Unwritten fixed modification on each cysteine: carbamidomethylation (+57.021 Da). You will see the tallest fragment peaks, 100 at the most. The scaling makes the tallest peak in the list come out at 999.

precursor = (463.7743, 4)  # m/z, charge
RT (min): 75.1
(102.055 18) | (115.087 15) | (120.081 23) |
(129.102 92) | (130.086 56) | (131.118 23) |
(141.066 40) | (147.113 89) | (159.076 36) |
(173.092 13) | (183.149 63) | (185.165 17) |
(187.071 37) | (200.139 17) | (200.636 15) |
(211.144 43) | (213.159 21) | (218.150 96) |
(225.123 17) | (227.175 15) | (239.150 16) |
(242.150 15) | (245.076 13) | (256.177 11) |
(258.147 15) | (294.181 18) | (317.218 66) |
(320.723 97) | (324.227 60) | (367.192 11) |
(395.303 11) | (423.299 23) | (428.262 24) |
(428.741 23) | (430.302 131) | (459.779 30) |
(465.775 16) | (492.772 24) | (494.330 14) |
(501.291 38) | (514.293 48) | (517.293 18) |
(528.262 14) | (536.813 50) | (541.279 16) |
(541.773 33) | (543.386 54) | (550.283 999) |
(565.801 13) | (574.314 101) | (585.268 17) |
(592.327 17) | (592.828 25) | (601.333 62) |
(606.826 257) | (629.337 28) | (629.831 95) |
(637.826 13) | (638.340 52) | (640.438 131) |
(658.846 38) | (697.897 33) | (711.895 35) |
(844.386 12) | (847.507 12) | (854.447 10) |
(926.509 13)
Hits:
1) VRTASGQRQDLPILVAK [0.99]
Molecular formula: C80H142N26O24; Monoisotopic mass: 1851.0690 Da; Precursor error: -0.5 ppm; Explained intensity: 74%; Backbone bonds with an ion: 12 of 16; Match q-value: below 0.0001; Source protein: Neurocan core protein (NCAN, O14594)
Marked peaks:
550.28: b10++
606.83: b11++
640.44: y6+
430.30: y4+
320.72: y6++
218.15: y2+
129.10: y1-H2O+
147.11: y1+
317.22: y3+
183.15: internal LP-CO
324.23: internal LPI
130.09: y1-NH3+
543.39: y5+
211.14: internal LP
141.07: internal AS-H2O
159.08: internal AS
711.90: b13++
541.77: b10-NH3++
428.26: b4+
492.77: b9++
120.08: b2-NH3++
428.74: b8++
423.30: internal PILV
213.16: internal LV
185.17: internal LV-CO
200.14: y2-H2O+
239.15: b2-NH3+
541.28: b10-H2O++
258.15: b5++
227.18: internal IL
494.33: internal PILVA
173.09: internal TA
367.19: b10+++
256.18: b2+

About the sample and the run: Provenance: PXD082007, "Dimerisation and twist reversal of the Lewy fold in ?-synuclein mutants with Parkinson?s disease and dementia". The sample was sourced from Homo sapiens. Recorded for this sample: material: brain; extract: sarkosyl-insoluble fraction; clinical group: Parkinson's disease; method: label-free LC-MS/MS, Q Exactive Plus. The peptides come from proteins digested with trypsin. Ion dissociation was performed by HCD.